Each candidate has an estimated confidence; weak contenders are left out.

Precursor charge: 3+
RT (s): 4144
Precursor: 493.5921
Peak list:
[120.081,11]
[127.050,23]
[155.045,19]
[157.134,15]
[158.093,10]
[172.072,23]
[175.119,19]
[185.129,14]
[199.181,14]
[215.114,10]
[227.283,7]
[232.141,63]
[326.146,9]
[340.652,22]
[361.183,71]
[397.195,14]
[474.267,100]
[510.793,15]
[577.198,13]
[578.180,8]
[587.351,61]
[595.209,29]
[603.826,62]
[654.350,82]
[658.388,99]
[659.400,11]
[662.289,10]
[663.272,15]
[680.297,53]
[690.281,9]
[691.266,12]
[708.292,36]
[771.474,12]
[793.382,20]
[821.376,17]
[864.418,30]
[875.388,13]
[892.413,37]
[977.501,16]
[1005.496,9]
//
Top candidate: MYAVDAVAAIAEVR, 90%
Theoretical neutral mass: 1477.7599 Da
Matched intensity: 26%
Cleavages seen: 4 of 13
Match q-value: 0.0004
Order taken from the database: M1-A8, A11-V13
Assigned peaks: 158.09 y1-NH3, 175.12 y1, 474.27 y4, 587.35 y5, 658.39 y6

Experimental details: The sample was digested using trypsin. Peptides were fragmented with HCD.